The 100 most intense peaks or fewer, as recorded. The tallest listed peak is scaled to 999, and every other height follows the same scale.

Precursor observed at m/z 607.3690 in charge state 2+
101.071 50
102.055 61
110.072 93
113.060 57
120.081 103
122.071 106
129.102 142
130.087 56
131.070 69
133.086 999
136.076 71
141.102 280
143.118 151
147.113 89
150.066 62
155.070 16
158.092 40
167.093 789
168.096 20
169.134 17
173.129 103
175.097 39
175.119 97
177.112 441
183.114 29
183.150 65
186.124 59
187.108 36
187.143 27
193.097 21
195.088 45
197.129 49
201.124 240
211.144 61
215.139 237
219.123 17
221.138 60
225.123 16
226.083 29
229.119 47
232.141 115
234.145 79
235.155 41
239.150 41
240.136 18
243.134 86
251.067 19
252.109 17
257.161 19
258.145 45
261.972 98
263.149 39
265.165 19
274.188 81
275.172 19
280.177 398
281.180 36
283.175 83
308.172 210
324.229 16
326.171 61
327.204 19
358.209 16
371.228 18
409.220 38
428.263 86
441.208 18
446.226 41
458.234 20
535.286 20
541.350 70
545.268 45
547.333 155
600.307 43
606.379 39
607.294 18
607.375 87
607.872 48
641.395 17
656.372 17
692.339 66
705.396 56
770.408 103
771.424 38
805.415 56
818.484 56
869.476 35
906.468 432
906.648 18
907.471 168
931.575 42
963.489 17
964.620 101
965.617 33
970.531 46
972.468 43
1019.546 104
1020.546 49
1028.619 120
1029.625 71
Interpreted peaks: imm Q at 101.071; y1-H2O at 129.102; y1-NH3 at 130.087; y1 at 147.113; b1 at 186.124; y2-H2O at 257.161; y2-NH3 at 258.145; b2-H2O at 265.165; y2 at 275.172; b2 at 283.175; y3-CH4SO at 358.209; y4 at 535.286; precursor 2+ at 607.375; precursor 2+ 13C at 607.872; y6-CH4SO at 641.395; y6 at 705.396; y7 at 818.484; y8 at 931.575; y9-CH4SO at 964.620; y9-CH4SO 13C at 965.617; y9 at 1028.619; y9 13C at 1029.625
Putative peptide: [Carbamidomethyl]-KPIIGILM[Oxidation]QK
Confidence: 0.35
Neutral mass: 1212.723 Da

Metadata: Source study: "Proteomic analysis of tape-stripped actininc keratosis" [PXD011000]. This sample is of Homo sapiens origin. The sample: material: skin stratum corneum (tape strip); clinical group: normal skin. Cleaved with trypsin. Data were collected with HCD fragmentation on Q Exactive.